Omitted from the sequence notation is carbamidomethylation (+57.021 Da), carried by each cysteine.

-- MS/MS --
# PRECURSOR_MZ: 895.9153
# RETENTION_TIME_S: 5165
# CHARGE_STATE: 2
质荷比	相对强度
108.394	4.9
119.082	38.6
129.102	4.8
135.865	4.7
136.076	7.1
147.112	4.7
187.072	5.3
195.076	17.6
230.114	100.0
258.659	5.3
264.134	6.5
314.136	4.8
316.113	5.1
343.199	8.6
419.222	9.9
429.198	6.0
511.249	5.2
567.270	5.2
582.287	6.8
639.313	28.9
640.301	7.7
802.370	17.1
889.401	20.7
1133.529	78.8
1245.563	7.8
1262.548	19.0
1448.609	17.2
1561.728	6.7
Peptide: TQLGEEPFSYGYGGTGK [very high]
Modifications: none; Chemical formula: C80H115N19O28; Monoisotopic mass: 1789.8159 Da; Share of listed intensity explained: 82%; Observed mass: 1789.816 Da
Fragment assignments:
y1: 147.11
y5: 419.22
y6: 582.29
y7: 639.31
y8: 802.37
y9: 889.40
y11: 1133.53
y11^2: 567.27
y12: 1262.55
y14: 1448.61
y15: 1561.73
b2: 230.11
b3: 343.20
y1-H2O: 129.10
y12-NH3: 1245.56
b5-H2O: 511.25
b6-H2O: 640.30
int(GE): 187.07
int(GEE): 316.11
int(LGEE): 429.20
immonium Y: 136.08

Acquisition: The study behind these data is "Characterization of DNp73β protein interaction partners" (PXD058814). Sample organism: Homo sapiens. Conditions of this sample: strain: Saos-2; material: cells; extract: co-immunoprecipitate. Proteolysis was carried out with trypsin. Fragmentation by HCD; spectra measured on Q Exactive HF.